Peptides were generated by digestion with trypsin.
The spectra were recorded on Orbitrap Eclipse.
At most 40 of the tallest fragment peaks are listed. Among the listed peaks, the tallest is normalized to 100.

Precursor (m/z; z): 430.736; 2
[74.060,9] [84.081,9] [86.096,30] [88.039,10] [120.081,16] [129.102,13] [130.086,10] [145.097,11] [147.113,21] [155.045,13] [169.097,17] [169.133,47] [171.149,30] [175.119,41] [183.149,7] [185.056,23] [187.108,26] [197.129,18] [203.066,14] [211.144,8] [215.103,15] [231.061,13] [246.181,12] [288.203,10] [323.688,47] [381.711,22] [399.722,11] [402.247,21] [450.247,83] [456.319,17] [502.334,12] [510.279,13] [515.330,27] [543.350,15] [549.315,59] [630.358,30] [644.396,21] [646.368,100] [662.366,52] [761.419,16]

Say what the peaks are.
646.368 y5+, 450.247 y3+, 549.315 y4+, 323.688 y5++, 175.119 y1+, 187.108 a2+, 120.081 immonium F, 215.103 b2+, 88.039 immonium D

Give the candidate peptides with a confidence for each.
VDPVFQR
How sure: good, 95%
Competing matches: none found

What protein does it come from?
DUF7164 domain-containing protein (TGME49_314020, S8GBY5), residues 905 to 911.

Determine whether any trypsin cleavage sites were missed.
None.